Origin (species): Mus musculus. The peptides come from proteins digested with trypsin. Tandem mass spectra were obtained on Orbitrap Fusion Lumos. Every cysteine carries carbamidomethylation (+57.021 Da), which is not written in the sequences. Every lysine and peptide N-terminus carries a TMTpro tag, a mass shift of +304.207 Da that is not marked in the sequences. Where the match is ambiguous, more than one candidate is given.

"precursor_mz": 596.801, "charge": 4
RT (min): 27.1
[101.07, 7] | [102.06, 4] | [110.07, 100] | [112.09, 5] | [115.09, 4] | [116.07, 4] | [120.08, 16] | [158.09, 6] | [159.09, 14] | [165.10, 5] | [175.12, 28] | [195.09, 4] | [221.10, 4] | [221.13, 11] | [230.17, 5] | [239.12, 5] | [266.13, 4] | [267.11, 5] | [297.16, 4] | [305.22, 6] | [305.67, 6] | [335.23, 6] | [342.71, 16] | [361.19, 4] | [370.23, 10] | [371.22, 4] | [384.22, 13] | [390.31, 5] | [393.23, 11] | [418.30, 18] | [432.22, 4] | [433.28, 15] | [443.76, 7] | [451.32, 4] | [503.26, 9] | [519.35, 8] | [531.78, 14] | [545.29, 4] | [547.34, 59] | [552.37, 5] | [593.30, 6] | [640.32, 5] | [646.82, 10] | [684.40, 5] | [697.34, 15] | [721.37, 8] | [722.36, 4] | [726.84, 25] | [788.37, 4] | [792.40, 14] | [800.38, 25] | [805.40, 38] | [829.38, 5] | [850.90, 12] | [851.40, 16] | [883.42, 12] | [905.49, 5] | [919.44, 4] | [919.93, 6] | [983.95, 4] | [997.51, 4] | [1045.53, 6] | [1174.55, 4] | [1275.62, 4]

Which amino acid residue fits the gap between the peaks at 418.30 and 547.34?
The gap amounts to 129.04; the matching residue is glutamate (E) at residue mass 129.04.

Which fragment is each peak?
101.07 -> imm. Q | 102.06 -> imm. E | 110.07 -> imm. H | 112.09 -> imm. R-NH3 | 120.08 -> imm. F | 158.09 -> y(1)-NH3+ | 175.12 -> y(1)+ | 221.10 -> internal HT-H2O | 239.12 -> internal HT | 267.11 -> internal EH | 305.22 -> tag ion | 342.71 -> b(3)++ | 384.22 -> b(4)-H2O++ | 390.31 -> a(1)+ | 393.23 -> b(4)++ | 418.30 -> b(1)+ | 519.35 -> a(2)+ | 531.78 -> y(9)++ | 545.29 -> y(5)+ | 547.34 -> b(2)+ | 646.82 -> y(11)++ | 684.40 -> b(3)+ | 726.84 -> y(12)++ | 788.37 -> y(7)-NH3+ | 800.38 -> y(13)++ | 805.40 -> y(7)+ | 850.90 -> y(14)++ | 851.40 -> y(14)++ M+1 | 983.95 -> y(16)++ | 1045.53 -> y(9)-NH3+ | 1174.55 -> y(10)-NH3+ | 1275.62 -> y(11)-NH3+

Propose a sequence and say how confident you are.
  LEHTFCTETRPYNQGAR: confident
Probably mixed in: QCQALWGHAAADR [z=3] - 361.19 -> y(3)+ | 432.22 -> y(4)+ | 503.26 -> y(5)+ | 593.30 -> b(2)+ | 640.32 -> y(6)+ | 697.34 -> y(7)+ | 883.42 -> y(8)+ | 905.49 -> b(5)+